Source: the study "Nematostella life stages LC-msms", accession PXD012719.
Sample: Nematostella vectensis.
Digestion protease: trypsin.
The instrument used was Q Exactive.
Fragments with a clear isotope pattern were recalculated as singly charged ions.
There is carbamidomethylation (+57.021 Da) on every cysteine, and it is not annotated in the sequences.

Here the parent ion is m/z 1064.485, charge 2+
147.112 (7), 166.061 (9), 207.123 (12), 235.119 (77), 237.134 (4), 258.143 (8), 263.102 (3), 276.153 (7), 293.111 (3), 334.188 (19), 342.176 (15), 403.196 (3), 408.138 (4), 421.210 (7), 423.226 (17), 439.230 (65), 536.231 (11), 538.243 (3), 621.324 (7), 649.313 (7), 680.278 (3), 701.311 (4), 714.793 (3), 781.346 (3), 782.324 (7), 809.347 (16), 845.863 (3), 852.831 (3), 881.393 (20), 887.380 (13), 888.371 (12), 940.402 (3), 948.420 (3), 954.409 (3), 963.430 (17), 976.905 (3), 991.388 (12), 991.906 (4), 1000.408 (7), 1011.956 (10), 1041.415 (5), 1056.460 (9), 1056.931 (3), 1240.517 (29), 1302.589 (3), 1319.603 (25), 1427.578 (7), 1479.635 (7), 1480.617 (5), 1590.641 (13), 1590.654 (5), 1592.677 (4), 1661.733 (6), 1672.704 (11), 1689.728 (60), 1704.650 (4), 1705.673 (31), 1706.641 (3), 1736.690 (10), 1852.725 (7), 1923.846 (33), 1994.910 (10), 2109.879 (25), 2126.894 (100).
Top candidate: KYEDICPSTHNMNVPHVS [0.99]
Elemental formula: C90H138N26O30S2
Explained intensity: 40%
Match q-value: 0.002
From protein: Eukaryotic translation initiation factor 5A (NEMVEDRAFT_v1g176002, A7T0N1)
Species: Nematostella vectensis
Peaks accounted for:
- 334.19: int VPH
- 342.18: y3
- 403.20: b3-H2O
- 408.14: int YED
- 421.21: b3
- 439.23: y4
- 536.23: b4
- 621.32: a5
- 649.31: b5
- 781.35: a6
- 809.35: b6
- 845.86: y15-NH3²⁺
- 888.37: b7-H2O
- 991.91: y17-NH3²⁺
- 1011.96: b17²⁺
- 1302.59: y12-NH3
- 1319.60: y12
- 1479.64: y13
- 1590.65: b13
- 1661.73: a14
- 1672.70: b14-NH3
- 1689.73: b14
- 1923.85: b16